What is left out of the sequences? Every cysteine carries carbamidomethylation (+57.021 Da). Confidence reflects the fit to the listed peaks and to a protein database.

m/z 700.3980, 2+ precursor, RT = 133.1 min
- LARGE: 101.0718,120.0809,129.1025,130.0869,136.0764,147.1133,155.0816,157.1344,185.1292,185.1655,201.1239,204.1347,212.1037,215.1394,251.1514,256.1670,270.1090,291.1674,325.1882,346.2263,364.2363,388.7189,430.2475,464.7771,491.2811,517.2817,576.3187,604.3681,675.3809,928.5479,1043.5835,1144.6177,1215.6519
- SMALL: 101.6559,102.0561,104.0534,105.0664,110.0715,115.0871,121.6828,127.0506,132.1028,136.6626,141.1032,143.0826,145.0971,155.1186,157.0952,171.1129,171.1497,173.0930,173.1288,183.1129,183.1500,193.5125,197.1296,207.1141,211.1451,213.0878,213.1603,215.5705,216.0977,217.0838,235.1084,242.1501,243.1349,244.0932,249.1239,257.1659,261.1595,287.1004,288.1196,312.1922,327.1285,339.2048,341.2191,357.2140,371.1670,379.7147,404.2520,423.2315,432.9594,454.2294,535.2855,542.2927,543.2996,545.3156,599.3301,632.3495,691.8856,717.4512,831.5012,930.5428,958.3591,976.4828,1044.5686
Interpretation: ALATDPNILSLSGK 99%
Formula: C61H106N16O21
Precursor mass error: +6.9 ppm
Species: Homo sapiens
Neutral mass: 1398.781 Da
Peaks accounted for:
ion	m/z
y1	147.1133
y2	204.1347
y3	291.1674
y4	404.2520
y5	491.2811
y6	604.3681
y7	717.4512
y8	831.5012
y9	928.5479
y9 2+	464.7771
y10	1043.5835
y11	1144.6177
y12	1215.6519
b2	185.1292
b3	256.1670
b4	357.2140
y1-H2O	129.1025
y1-NH3	130.0869
y12-H2O 2+	599.3301
b4-H2O	339.2048
b5-H2O	454.2294
a2	157.1344
precursor-NH3 2+	691.8856
internal AT-CO	145.0971
internal AT-H2O	155.0816
internal AT	173.0930
internal LS-CO	173.1288
internal LS-H2O	183.1129
internal LS	201.1239
internal PN	212.1037
internal DP	213.0878
internal TD	217.0838
internal ATD-H2O	270.1090
internal ATD	288.1196
internal PNI	325.1882
internal DPN	327.1285
internal NIL	341.2191

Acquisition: The sample under study is from Homo sapiens. The sample: method: Q Exactive, LC-MS/MS. The method of fragmentation was HCD.